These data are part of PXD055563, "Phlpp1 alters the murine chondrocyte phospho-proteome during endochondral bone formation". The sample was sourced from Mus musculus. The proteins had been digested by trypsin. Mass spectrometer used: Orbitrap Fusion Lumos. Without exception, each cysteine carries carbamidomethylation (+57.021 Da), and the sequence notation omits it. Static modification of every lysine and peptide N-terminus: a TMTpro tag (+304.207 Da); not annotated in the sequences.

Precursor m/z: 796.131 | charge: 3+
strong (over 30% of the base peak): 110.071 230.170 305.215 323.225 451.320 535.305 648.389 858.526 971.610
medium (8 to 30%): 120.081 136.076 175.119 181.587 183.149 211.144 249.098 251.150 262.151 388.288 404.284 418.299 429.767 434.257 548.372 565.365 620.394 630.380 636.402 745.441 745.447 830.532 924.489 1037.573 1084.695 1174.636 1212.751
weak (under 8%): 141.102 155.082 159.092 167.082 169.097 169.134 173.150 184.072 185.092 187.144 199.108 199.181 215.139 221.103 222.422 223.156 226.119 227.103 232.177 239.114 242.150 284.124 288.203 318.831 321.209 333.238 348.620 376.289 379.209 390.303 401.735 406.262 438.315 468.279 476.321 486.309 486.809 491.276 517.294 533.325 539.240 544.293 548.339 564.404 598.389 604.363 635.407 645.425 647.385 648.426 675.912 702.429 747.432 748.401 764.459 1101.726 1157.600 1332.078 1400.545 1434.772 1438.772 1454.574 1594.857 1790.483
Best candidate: ETLPLLLQHLCQANK (0.99)
Modified residues: only the fixed ones
Elemental formula: C94[13C]14H182N24[15N]4O29S
Monoisotopic mass: 2385.3699 Da
Matched intensity: 61%
From protein: MMS19 nucleotide excision repair protein homolog (Mms19, Q9D071)
Location: 572-586
Taxon: Mus musculus
Precursor neutral mass: 2385.371 Da
What each peak is: 110.071 immonium H; 183.149 int LP-CO; 187.144 int TL-CO; 211.144 int LP; 215.139 int TL; 223.156 int HL-CO; 242.150 int LQ; 251.150 int HL; 305.215 cleaved tag; 379.209 int LQH; 406.262 a1; 434.257 b1; 451.320 y1; 517.294 b2-H2O; 535.305 b2; 539.240 int QHLC; 548.339 y2-NH3; 565.365 y2; 620.394 a3; 630.380 b3-H2O; 636.402 y3; 648.389 b3; 702.429 int PLLLQH; 745.441 b4; 747.432 y4-NH3; 764.459 y4; 830.532 a5; 858.526 b5; 924.489 y5; 971.610 b6; 1037.573 y6; 1084.695 b7; 1157.600 y7-NH3; 1174.636 y7; 1212.751 b8